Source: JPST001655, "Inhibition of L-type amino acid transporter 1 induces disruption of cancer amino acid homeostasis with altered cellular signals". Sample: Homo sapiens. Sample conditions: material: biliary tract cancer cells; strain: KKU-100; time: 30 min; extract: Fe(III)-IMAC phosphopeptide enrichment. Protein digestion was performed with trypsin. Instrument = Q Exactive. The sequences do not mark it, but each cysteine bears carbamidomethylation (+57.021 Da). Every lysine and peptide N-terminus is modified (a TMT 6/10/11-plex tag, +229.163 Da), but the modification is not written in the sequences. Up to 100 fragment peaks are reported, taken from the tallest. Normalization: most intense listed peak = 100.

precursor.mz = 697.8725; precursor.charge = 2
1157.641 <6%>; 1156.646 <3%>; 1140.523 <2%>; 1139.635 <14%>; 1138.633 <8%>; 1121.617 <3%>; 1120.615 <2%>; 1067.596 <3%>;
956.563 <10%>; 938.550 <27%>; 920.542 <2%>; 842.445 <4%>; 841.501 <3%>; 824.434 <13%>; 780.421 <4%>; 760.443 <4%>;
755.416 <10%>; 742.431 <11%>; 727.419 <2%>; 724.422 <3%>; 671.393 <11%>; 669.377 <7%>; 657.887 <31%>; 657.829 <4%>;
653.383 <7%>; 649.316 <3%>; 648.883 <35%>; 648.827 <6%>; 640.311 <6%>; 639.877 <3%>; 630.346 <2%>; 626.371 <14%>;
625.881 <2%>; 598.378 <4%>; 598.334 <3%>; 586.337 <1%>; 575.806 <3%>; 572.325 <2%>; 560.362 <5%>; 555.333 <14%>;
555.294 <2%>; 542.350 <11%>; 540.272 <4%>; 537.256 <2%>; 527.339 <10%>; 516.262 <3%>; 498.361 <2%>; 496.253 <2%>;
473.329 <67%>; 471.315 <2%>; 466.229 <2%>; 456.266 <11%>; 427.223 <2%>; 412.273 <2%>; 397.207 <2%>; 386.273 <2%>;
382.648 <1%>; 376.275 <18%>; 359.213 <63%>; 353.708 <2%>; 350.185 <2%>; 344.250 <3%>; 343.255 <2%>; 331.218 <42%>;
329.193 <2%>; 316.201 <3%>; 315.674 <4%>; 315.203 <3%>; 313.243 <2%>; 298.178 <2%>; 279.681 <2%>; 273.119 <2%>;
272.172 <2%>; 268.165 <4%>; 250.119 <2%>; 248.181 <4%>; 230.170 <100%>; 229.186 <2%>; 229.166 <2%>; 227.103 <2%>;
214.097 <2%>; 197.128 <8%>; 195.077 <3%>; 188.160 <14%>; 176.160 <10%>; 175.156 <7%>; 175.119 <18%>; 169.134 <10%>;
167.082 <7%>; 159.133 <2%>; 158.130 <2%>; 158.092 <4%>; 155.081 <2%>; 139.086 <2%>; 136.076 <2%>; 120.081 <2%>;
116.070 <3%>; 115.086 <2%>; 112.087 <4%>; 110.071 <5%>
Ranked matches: {"EPVAES(ph)PK": "very strong, 99%"}
Modified residues: phosphorylation on S6; Chemical formula: C53[13C]8H102N11[15N]2O21P; Matched intensity: 61%; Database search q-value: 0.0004; Precursor neutral mass: 1393.730 Da; Order taken from the database: none
Labelled peaks:
mz,ion
230.170,whole tag
473.329,y2
359.213,b1
331.218,a1
648.883,precursor-H3PO4^2
938.550,y7-H3PO4
376.275,y1
626.371,b4
555.333,b3
824.434,b6-H3PO4
542.350,y3-H3PO4
456.266,b2
671.393,y4-H3PO4
742.431,y5-H3PO4
169.134,int(PV-CO)
755.416,b5
527.339,a3
197.128,int(PV)
268.165,int(PVA)
598.378,a4
841.501,y6-H3PO4
727.419,a5
397.207,int(PVAE)